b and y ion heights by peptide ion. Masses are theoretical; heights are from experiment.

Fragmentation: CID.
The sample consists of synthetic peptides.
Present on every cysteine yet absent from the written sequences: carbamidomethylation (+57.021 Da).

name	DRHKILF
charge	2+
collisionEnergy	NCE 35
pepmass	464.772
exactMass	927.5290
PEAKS
166.086  4 "y1"
260.678  1 "y4^2+"
269.148  2 "b4^2+"
272.135  2 "b2"
279.170  16 "y2"
325.690  13 "b5^2+"
329.208  1 "y5^2+"
382.232  100 "b6^2+"
392.254  2 "y3"
407.258  37 "y6^2+"
409.194  4 "b3"
520.349  3 "y4"
537.289  11 "b4"
650.373  26 "b5"
657.408  3 "y5"
763.457  3 "b6"
813.509  1 "y6"

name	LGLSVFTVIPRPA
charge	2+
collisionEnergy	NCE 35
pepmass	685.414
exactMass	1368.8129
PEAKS
284.197  2 "b3"
343.209  2 "y3"
371.229  2 "b4"
377.235  1 "y7^2+"
440.262  63 "y4"
470.297  17 "b5"
500.303  1 "y9^2+"
553.346  38 "y5"
592.364  5 "b11^2+"
600.361  9 "y11^2+"
617.366  16 "b6"
628.872  9 "y12^2+"
652.414  20 "y6"
718.413  4 "b7"
753.462  30 "y7"
817.482  15 "b8"
900.530  100 "y8"
930.566  28 "b9"
999.599  7 "y9"
1027.619  2 "b10"
1086.631  8 "y10"
1183.720  3 "b11"
1199.715  1 "y11"

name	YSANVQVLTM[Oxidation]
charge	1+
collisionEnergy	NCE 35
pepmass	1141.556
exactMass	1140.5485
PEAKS
322.140  1 "b3"
380.185  6 "y3"
436.183  7 "b4"
479.253  5 "y4"
535.251  18 "b5"
607.312  34 "y5"
663.310  34 "b6"
706.380  6 "y6"
762.378  83 "b7"
820.423  7 "y7"
875.462  100 "b8"
891.460  11 "y8"
976.510  73 "b9"
978.492  3 "y9"

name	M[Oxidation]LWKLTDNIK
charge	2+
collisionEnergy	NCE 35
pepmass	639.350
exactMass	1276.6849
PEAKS
260.197  7 "y2"
261.127  16 "b2"
352.203  1 "y6^2+"
374.240  78 "y3"
395.220  1 "b6^2+"
416.250  3 "y7^2+"
447.206  56 "b3"
452.733  2 "b7^2+"
489.267  15 "y4"
509.290  58 "y8^2+"
509.755  58 "b8^2+"
565.832  5 "y9^2+"
566.297  11 "b9^2+"
575.301  6 "b4"
590.314  64 "y5"
688.385  16 "b5"
703.398  100 "y6"
789.433  7 "b6"
831.493  82 "y7"
904.460  70 "b7"
1017.573  70 "y8"
1018.503  42 "b8"
1130.657  4 "y9"
1131.587  23 "b9"

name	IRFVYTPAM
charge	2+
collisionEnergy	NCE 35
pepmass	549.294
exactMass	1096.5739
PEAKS
221.095  4 "y2"
270.192  6 "b2"
318.148  77 "y3"
340.200  1 "b5^2+"
390.724  3 "b6^2+"
417.261  12 "b3"
419.196  41 "y4"
439.250  11 "b7^2+"
474.769  66 "b8^2+"
582.259  9 "y5"
679.393  39 "b5"
681.328  2 "y6"
780.440  100 "b6"
828.396  7 "y7"
948.530  31 "b8"
984.497  1 "y8"

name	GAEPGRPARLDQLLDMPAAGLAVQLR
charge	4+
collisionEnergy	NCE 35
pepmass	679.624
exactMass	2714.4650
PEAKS
258.108  1 "b3"
258.169  1 "y4^2+"
288.203  6 "y2"
298.163  1 "b9^3+"
333.172  1 "b7^2+"
350.229  3 "y6^2+"
355.161  1 "b4"
374.200  1 "b11^3+"
378.740  4 "y7^2+"
412.183  1 "b5"
414.259  3 "y8^2+"
416.262  13 "y3"
416.886  4 "b12^3+"
454.581  2 "b13^3+"
492.276  1 "b14^3+"
498.303  9 "y10^2+"
503.283  2 "b10^2+"
515.330  49 "y4"
530.618  3 "b15^3+"
560.797  3 "b11^2+"
568.284  5 "b6"
574.298  3 "b16^3+"
586.367  45 "y5"
606.649  9 "b17^3+"
621.337  6 "y12^2+"
624.826  4 "b12^2+"
630.328  18 "b18^3+"
654.007  33 "b19^3+"
660.707  100 "y18^3+"
665.337  44 "b7"
673.014  5 "b20^3+"
677.879  1 "y13^2+"
681.368  1 "b13^2+"
684.386  1 "y19^3+"
699.451  7 "y6"
710.709  51 "b21^3+"
716.737  2 "y20^3+"
734.388  54 "b22^3+"
734.421  54 "y14^2+"
736.374  4 "b8"
737.910  4 "b14^2+"
756.473  23 "y7"
767.411  25 "b23^3+"
768.771  5 "y21^3+"
795.423  16 "b15^2+"
798.451  4 "y15^2+"
827.510  10 "y8"
847.792  10 "b25^3+"
855.964  4 "y16^2+"
860.944  29 "b16^2+"
863.143  5 "y24^3+"
886.822  1 "y25^3+"
892.475  2 "b9"
909.470  2 "b17^2+"
912.506  2 "y17^2+"
944.989  20 "b18^2+"
980.507  14 "b19^2+"
990.557  1 "y18^2+"
995.600  1 "y10"
1005.559  1 "b10"
1009.018  66 "b20^2+"
1065.560  7 "b21^2+"
1074.602  1 "y20^2+"
1101.078  5 "b22^2+"
1120.586  1 "b11"
1126.640  1 "y11"
1150.613  1 "b23^2+"
1152.652  1 "y21^2+"
1214.642  1 "b24^2+"
1229.689  1 "y23^2+"
1241.667  1 "y12"